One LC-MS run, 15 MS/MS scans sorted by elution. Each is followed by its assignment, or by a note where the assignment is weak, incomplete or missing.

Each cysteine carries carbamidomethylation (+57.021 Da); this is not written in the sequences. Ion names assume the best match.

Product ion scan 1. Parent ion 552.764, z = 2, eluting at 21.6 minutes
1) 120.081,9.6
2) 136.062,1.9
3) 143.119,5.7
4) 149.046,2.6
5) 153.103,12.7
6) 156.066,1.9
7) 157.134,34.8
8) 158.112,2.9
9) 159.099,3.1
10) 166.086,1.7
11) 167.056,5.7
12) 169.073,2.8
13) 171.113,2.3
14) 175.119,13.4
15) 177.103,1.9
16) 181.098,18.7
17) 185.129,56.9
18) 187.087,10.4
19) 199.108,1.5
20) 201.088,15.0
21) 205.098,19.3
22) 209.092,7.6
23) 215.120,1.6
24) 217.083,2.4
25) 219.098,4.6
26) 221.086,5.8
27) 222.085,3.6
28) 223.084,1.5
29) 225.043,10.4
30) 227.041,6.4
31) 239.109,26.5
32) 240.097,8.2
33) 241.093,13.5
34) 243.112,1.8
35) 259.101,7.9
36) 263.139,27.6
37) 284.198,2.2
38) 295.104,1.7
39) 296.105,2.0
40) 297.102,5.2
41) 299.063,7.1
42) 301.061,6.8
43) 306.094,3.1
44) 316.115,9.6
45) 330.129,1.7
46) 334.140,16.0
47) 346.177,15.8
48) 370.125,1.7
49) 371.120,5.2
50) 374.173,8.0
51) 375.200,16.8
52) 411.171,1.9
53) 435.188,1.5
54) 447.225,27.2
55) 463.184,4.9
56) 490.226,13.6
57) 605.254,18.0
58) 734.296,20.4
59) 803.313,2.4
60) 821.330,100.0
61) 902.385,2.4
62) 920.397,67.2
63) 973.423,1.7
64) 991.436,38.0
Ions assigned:
175.12,y1 +R
375.20,y3 +AE
490.23,y4 +D
605.25,y5 +D
734.30,y6 +E
821.33,y7 +S
411.17,y7++
920.40,y8 +V
991.44,y9 +A
185.13,b2 +IA
284.20,b3 +V
803.31,y7-H2O
902.39,y8-H2O
973.42,y9-H2O
157.13,a2
143.12,int AV-CO
171.11,int AV
201.09,int AE
217.08,int SE
316.12,int DAE
Possible sequences:
1. IAVSEDDAER | very high
PTMs: none; Calculated monoisotopic mass: 1103.5095 Da; Bond coverage: 8 of 9; Protein match: Aspartyl/glutamyl-tRNA(Asn/Gln) amidotransferase subunit C (gatC, Q577Z4); Protein positions: 17-26

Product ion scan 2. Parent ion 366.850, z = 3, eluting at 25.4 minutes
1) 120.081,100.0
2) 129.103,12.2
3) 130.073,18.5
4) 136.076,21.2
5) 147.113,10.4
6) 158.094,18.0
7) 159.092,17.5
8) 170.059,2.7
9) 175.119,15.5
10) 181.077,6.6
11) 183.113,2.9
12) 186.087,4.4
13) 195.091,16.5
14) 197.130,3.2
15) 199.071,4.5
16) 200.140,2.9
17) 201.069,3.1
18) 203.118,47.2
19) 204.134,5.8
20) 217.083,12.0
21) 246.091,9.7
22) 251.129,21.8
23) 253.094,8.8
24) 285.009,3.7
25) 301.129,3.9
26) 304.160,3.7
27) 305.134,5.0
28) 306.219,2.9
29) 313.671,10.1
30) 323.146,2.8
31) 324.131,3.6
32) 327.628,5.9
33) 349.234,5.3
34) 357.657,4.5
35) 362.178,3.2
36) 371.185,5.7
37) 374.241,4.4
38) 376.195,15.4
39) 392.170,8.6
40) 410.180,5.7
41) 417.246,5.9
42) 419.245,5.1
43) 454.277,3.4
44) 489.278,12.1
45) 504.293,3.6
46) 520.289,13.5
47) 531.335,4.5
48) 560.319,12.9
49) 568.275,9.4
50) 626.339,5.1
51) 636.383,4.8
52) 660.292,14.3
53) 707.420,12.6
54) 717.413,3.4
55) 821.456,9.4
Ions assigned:
147.11,y1 +K
374.24,y3 +NL
560.32,y4 +W
195.09,b2 +HG
323.15,b3 +Q
410.18,b4 +S
129.10,y1-H2O
305.13,b3-H2O
392.17,b4-H2O
159.09,immonium W
Possible sequences:
1. HGQSEWNLK | high
PTMs: none; Calculated monoisotopic mass: 1097.5254 Da; Bond coverage: 6 of 8; Protein match: 2,3-bisphosphoglycerate-dependent phosphoglycerate mutase (gpmA, Q576R3); Protein positions: 10-18

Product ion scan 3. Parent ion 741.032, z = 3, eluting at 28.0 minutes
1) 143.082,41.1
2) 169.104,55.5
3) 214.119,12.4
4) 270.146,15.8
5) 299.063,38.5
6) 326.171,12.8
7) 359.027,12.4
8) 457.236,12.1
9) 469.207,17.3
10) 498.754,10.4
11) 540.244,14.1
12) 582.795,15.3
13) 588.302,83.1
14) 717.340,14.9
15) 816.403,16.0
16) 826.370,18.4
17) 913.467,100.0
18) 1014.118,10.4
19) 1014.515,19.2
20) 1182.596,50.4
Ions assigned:
588.30,y6
717.34,y7 +E
816.40,y8 +V
913.47,y9 +P
457.24,y9++
1014.52,y10 +T
1182.60,y12 +PA
143.08,b2 +AA
214.12,b3 +A
498.75,y10-H2O++
582.80,y12-H2O++
270.15,int PAT
326.17,int PVE
469.21,int PADGQ
540.24,int PADGQA
Possible sequences:
1. AAAPADGQAASQPATPVEPSAGEK | high
PTMs: none; Calculated monoisotopic mass: 2220.0659 Da; Bond coverage: 8 of 23; Protein match: Antifreeze protein, type I (BruAb1_1441, Q57C63); Protein positions: 45-68

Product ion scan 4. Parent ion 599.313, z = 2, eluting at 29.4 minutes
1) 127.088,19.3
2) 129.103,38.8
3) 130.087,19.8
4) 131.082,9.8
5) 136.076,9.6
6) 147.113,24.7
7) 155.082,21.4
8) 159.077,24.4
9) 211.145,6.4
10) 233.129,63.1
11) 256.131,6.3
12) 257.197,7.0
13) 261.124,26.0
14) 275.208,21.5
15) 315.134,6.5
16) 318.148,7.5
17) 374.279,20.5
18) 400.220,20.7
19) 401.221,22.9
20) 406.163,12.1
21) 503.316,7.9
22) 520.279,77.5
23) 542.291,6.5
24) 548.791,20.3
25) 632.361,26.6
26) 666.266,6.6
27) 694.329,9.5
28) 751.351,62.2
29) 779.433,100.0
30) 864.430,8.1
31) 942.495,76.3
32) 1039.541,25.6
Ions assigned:
147.11,y1 +K
275.21,y2 +K
374.28,y3 +V
503.32,y4 +E
632.36,y5 +E
779.43,y6 +F
942.50,y7 +Y
1039.54,y8 +P
520.28,y8++
548.79,y9++ +G
159.08,b2 +TG
256.13,b3 +P
129.10,y1-H2O
130.09,y1-NH3
257.20,y2-H2O
131.08,a2
127.09,int GP-CO
155.08,int GP
233.13,int PY-CO
261.12,int PY
318.15,int GPY
406.16,int FEE
136.08,immonium Y
Possible sequences:
1. TGPYFEEVKK | very high
PTMs: none; Calculated monoisotopic mass: 1196.6077 Da; Bond coverage: 9 of 9; Protein match: Putative binding protein BruAb2_0484 (BruAb2_0484, Q578M8); Protein positions: 39-48

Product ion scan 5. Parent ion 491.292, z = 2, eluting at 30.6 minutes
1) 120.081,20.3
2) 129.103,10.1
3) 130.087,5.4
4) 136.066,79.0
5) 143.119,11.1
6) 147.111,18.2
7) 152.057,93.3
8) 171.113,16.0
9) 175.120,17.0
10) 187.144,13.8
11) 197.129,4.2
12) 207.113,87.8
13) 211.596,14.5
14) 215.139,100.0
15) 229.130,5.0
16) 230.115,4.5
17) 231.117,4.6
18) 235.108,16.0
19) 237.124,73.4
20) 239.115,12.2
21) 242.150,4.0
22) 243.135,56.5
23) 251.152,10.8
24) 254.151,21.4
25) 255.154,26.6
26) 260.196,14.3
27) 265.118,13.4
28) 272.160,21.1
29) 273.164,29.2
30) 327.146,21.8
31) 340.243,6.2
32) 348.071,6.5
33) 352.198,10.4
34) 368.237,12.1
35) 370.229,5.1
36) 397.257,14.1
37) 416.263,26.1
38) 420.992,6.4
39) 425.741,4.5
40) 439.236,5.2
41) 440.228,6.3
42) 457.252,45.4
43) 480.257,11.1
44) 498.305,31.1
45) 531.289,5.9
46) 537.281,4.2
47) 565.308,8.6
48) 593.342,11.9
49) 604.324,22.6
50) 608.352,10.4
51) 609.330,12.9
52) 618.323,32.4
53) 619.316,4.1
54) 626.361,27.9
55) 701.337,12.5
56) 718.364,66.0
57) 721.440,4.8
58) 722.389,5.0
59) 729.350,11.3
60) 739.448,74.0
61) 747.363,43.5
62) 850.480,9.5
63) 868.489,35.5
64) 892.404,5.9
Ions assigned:
147.11,y1 +K
260.20,y2 +L
397.26,y3 +H
498.31,y4 +T
626.36,y5 +Q
739.45,y6 +L
370.23,y6++
868.49,y7 +E
243.14,b2 +LE
722.39,b6
129.10,y1-H2O
130.09,y1-NH3
608.35,y5-H2O
609.33,y5-NH3
721.44,y6-H2O
850.48,y7-H2O
425.74,y7-H2O++
215.14,a2
352.20,int THL
480.26,int LQTH
Possible sequences:
1. LELQTHLK | very high
PTMs: none; Calculated monoisotopic mass: 980.5655 Da; Bond coverage: 7 of 7; Protein match: Hypothetical transglycosylase (BruAb2_0070, Q57A13); Protein positions: 358-365
Further peaks fit a co-eluting peptide: SFESDGLAR (2+, m/z 491.24): y1 175.12, b2 235.11, y4 416.26, y5 531.29, y6 618.32, y7 747.36

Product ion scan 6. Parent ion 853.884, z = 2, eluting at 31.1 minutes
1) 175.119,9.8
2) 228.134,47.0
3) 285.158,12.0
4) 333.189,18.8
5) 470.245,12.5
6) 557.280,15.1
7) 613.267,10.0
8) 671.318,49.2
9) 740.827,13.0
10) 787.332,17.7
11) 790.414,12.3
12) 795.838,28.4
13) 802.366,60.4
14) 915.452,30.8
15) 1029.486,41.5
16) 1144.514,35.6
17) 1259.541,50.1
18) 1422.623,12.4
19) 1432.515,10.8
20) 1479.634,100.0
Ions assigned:
175.12,y1 +R
333.19,y3 +GT
470.25,y4 +H
557.28,y5 +S
671.32,y6 +N
802.37,y7 +M
915.45,y8 +L
1029.49,y9 +N
1144.51,y10 +D
1259.54,y11 +D
1422.62,y12 +Y
1479.63,y13 +G
228.13,b2 +VQ
285.16,b3 +G
795.84,y14-NH3++
Possible sequences:
1. VQGYDDNLMNSHGTR | very high
PTMs: none; Calculated monoisotopic mass: 1705.7478 Da; Bond coverage: 12 of 14; Protein match: Oligopeptide ABC transporter, periplasmic oligopeptide-binding protein (BruAb2_0685, Q577U2); Protein positions: 505-519

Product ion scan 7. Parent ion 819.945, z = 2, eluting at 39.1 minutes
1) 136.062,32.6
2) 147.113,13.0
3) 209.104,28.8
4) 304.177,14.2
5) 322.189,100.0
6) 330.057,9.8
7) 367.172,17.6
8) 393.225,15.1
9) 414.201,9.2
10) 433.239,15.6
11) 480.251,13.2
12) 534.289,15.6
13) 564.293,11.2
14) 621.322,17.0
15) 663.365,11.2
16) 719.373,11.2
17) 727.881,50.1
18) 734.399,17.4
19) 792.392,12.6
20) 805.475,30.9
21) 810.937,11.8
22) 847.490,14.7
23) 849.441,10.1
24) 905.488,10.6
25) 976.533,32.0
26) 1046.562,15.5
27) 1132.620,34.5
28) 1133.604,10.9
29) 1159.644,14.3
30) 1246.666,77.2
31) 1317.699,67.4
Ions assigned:
147.11,y1 +K
433.24,y5
534.29,y6 +T
621.32,y7 +S
734.40,y8 +L
847.49,y9 +I
976.53,y10 +E
1132.62,y12 +GV
1246.67,y13 +N
1317.70,y14 +A
727.88,y15++ +H
322.19,b3 +ALH
393.23,b4 +A
564.29,b6 +NG
663.37,b7 +V
792.39,b8 +E
905.49,b9 +I
480.25,y10-NH3++
719.37,y15-NH3++
304.18,b3-H2O
810.94,prec-H2O++
209.10,int HA
Possible sequences:
1. ALHANGVEILSTGGTAK | very high
PTMs: none; Calculated monoisotopic mass: 1637.8737 Da; Bond coverage: 12 of 16; Protein match: Bifunctional purine biosynthesis protein PurH (purH, Q57B71); Protein positions: 35-51

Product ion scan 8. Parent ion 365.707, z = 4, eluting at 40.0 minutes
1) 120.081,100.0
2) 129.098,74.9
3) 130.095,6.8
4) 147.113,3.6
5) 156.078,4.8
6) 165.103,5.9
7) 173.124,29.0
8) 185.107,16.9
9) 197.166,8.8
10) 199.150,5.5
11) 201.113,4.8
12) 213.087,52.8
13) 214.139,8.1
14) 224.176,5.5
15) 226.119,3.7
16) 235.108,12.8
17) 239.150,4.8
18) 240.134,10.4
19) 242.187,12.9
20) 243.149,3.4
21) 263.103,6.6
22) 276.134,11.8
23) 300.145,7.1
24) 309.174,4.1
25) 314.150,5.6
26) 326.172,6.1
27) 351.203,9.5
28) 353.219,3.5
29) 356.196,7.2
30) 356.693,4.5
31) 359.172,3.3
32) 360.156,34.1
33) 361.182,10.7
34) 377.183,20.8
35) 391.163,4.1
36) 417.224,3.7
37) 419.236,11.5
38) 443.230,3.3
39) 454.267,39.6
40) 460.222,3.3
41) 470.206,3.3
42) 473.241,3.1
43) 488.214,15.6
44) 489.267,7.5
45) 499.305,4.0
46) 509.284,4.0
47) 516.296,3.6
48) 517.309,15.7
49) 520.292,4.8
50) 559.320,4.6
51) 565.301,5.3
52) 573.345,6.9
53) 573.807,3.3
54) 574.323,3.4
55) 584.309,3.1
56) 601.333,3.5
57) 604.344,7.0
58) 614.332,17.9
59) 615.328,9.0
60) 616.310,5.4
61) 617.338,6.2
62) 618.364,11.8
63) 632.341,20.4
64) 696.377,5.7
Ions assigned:
147.11,y1 +K
559.32,y6
696.38,y7 +H
417.22,y8++ +H
509.28,y10++ +AL
573.81,y11++ +E
Possible sequences:
1. SLIEALHHGGLANK | high
PTMs: none; Calculated monoisotopic mass: 1458.7943 Da; Bond coverage: 6 of 13; Protein match: CTP synthase (pyrG, Q57D05); Protein positions: 307-320

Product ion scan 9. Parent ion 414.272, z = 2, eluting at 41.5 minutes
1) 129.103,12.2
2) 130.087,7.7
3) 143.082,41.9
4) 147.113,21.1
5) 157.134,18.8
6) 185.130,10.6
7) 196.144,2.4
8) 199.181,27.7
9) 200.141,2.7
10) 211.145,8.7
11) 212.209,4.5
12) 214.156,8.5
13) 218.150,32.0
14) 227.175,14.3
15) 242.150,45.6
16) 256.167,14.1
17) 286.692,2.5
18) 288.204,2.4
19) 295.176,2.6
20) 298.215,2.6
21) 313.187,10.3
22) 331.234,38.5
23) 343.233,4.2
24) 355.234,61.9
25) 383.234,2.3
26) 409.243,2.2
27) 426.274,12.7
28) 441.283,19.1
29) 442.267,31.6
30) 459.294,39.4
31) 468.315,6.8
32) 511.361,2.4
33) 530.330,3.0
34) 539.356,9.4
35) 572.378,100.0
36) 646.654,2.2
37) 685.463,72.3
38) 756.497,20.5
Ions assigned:
147.11,y1 +K
218.15,y2 +A
331.23,y3 +I
459.29,y4 +Q
572.38,y5 +L
286.69,y5++
685.46,y6 +L
343.23,y6++
756.50,y7 +A
143.08,b2 +AA
256.17,b3 +L
129.10,y1-H2O
130.09,y1-NH3
200.14,y2-H2O
441.28,y4-H2O
442.27,y4-NH3
157.13,int AL-CO
185.13,int AL
199.18,int LL-CO
214.16,int LQ-CO
227.18,int LL
242.15,int LQ
298.22,int ALL
313.19,int QIA
355.23,int LLQ
426.27,int ALLQ
468.32,int LLQI
Possible sequences:
1. AALLQIAK | very high
PTMs: none; Calculated monoisotopic mass: 826.5276 Da; Bond coverage: 7 of 7; Protein match: Twin-arginine translocation signal domain protein (BruAb1_0518, Q57EM5); Protein positions: 145-152

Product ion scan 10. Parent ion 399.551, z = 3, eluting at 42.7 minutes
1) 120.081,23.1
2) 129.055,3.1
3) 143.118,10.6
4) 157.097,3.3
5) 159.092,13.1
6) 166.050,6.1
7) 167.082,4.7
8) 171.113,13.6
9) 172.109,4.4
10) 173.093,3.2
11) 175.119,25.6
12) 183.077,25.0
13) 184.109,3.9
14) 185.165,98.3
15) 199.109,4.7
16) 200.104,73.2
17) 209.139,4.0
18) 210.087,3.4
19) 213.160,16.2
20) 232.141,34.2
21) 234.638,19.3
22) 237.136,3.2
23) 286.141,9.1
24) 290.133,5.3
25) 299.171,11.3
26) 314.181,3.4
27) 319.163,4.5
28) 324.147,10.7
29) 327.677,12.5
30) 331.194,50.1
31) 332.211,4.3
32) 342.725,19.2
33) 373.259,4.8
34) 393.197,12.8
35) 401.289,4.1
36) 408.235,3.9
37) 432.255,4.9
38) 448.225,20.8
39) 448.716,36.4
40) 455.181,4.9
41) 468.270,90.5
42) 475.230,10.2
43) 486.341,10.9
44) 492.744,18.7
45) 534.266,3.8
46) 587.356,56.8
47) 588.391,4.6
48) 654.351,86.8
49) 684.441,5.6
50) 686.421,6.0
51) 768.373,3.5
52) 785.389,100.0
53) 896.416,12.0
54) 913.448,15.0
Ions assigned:
175.12,y1 +R
232.14,y2 +G
468.27,y4 +HV
234.64,y4++
654.35,y5 +W
327.68,y5++
785.39,y6 +M
393.20,y6++
913.45,y7 +Q
492.74,y8++ +A
213.16,b2 +IV
314.18,y3-NH3
319.16,y5-NH3++
896.42,y7-NH3
448.72,y7-NH3++
185.17,a2
143.12,int VA-CO
157.10,int VG
171.11,int VA
172.11,int AQ-CO
200.10,int AQ
209.14,int HV-CO
237.14,int HV
299.17,int VAQ
324.15,int WH
159.09,immonium W
Possible sequences:
1. IVAQMWHVGR | very high
PTMs: none; Calculated monoisotopic mass: 1195.6284 Da; Bond coverage: 7 of 9; Protein match: Oxidoreductase, FMN-binding (BruAb2_0331, Q579C2); Protein positions: 94-103

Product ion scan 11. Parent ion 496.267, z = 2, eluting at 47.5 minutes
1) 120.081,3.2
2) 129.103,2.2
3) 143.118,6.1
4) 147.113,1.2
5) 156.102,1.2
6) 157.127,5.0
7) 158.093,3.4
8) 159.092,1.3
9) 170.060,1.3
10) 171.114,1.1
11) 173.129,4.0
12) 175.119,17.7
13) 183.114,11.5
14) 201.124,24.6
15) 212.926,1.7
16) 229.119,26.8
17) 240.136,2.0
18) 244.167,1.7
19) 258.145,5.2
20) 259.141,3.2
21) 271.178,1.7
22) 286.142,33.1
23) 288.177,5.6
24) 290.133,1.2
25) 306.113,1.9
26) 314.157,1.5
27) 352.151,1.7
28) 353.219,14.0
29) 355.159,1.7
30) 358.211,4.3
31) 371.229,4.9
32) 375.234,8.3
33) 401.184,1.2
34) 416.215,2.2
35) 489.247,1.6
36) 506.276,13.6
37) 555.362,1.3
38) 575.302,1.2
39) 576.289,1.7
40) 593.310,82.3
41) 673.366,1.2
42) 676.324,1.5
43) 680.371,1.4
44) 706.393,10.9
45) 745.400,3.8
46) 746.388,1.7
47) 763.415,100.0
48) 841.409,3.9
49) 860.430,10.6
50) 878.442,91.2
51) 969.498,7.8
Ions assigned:
175.12,y1 +R
375.23,y3 +SI
506.28,y4 +M
593.31,y5 +S
706.39,y6 +L
763.42,y7 +G
878.44,y8 +D
229.12,b2 +ID
286.14,b3 +G
158.09,y1-NH3
271.18,y2-NH3
358.21,y3-NH3
489.25,y4-NH3
575.30,y5-H2O
745.40,y7-H2O
746.39,y7-NH3
860.43,y8-H2O
201.12,a2
258.15,a3
143.12,int GL-CO
171.11,int GL
306.11,int SMS
Possible sequences:
1. IDGLSMSIR | very high
PTMs: none; Calculated monoisotopic mass: 990.5168 Da; Bond coverage: 7 of 8; Protein match: DNA ligase (ligA, Q57C89); Protein positions: 129-137

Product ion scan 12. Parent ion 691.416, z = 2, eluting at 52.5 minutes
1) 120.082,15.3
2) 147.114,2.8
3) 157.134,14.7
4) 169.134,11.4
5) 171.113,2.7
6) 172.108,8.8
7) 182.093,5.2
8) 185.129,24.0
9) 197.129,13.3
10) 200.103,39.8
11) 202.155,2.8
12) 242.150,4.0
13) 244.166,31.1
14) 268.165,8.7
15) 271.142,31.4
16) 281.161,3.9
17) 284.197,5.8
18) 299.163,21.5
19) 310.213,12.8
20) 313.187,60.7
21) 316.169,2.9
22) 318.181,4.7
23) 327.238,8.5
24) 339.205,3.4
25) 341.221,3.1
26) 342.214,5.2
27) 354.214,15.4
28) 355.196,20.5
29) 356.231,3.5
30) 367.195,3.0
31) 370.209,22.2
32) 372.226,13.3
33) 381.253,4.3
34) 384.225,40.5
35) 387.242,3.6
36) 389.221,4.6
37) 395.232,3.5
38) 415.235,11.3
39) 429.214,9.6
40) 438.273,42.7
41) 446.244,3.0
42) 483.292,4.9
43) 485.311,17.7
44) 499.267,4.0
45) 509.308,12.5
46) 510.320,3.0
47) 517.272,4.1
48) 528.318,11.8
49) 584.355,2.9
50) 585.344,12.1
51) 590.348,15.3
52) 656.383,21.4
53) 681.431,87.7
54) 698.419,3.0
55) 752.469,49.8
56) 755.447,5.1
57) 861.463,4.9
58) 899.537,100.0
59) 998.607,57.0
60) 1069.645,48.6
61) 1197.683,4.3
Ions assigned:
147.11,y1 +K
244.17,y2 +P
372.23,y3 +Q
485.31,y4 +I
681.43,y6 +PV
341.22,y6++
752.47,y7 +A
899.54,y8 +F
998.61,y9 +V
1069.65,y10 +A
185.13,b2 +IA
313.19,b3 +Q
384.23,b4 +A
483.29,b5 +V
354.21,y3-H2O
355.20,y3-NH3
367.20,b4-NH3
157.13,a2
356.23,a4
169.13,int PV-CO
171.11,int AV
172.11,int AQ-CO
197.13,int PV
200.10,int AQ
242.15,int IQ
268.17,int APV
271.14,int AQA
310.21,int PVI
316.17,int FAP
318.18,int AVF
339.21,int IQP
370.21,int AQAV
381.25,int APVI
389.22,int AVFA
415.24,int VFAP
438.27,int PVIQ
446.24,int QAVF
120.08,immonium F
Possible sequences:
1. IAQAVFAPVIQPK | very high
PTMs: none; Calculated monoisotopic mass: 1380.8129 Da; Bond coverage: 10 of 12; Protein match: Deoxyuridine 5'-triphosphate nucleotidohydrolase (dut, Q57BK5); Protein positions: 122-134

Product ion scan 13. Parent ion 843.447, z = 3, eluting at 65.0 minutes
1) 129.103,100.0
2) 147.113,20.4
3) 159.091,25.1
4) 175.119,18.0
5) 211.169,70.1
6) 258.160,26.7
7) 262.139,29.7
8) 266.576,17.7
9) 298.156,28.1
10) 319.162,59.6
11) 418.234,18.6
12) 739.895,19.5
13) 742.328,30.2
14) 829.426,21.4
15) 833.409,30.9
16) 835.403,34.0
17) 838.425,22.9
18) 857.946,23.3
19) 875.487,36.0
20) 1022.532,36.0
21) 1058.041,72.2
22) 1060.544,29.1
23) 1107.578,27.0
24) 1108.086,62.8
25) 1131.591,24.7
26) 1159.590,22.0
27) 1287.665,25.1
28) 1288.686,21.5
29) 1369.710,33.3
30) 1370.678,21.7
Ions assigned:
147.11,y1 +K
262.14,y2 +D
875.49,y9
1022.53,y10 +F
1159.59,y11 +H
1287.67,y13 +GA
829.43,y17++
857.95,y18++ +G
1058.04,y22++
1107.58,y23++ +V
1369.71,b14
129.10,y1-H2O
298.16,b2-NH3
159.09,immonium W
1108.09,y23++ 13C
Possible sequences:
1. KWVADTLGEAAVGAHFAAVSTALDK | high
PTMs: none; Calculated monoisotopic mass: 2527.3071 Da; Bond coverage: 10 of 24; Protein match: Glucose-6-phosphate isomerase (pgi, Q57F73); Protein positions: 223-247

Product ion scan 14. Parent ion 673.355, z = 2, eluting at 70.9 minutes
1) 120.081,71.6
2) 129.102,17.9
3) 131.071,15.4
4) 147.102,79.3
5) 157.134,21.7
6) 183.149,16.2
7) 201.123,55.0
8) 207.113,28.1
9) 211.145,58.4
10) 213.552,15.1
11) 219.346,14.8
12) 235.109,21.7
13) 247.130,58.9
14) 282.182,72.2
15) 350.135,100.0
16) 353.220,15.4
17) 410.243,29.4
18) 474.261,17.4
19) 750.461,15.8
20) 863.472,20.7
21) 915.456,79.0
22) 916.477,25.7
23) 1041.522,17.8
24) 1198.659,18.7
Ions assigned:
247.13,y2 +ID
282.18,b3 +ALP
750.46,b8
157.13,a2
350.14,int SFD
410.24,int PLAQ
120.08,immonium F
Possible sequences:
1. ALPLAQGVSFDID | high
PTMs: none; Calculated monoisotopic mass: 1344.6925 Da; Bond coverage: 3 of 12; Protein match: aldehyde dehydrogenase (NAD(+)) (BruAb2_0325, Q579C7); Protein positions: 488-500

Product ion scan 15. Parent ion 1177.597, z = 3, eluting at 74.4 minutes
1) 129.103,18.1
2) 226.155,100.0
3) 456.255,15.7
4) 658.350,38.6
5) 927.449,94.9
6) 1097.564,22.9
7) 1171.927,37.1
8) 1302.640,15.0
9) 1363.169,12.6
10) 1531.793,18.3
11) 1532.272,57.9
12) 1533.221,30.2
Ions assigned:
456.26,y4
658.35,y6 +TT
927.45,y9 +PGD
1097.56,y11 +GI
1531.79,y30++
1302.64,b25++
1171.93,prec-NH3+++
226.16,int PK
Possible sequences:
1. ENPKPLQILGETIQSFGQGAGMHGIPGDTTPPSR | low

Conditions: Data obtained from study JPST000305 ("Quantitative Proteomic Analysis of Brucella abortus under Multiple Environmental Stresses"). Sample organism: Brucella abortus. Sample details: strain: 104-M; material: cells. Peptides were generated by digestion with trypsin. For these measurements the instrument was Q Exactive.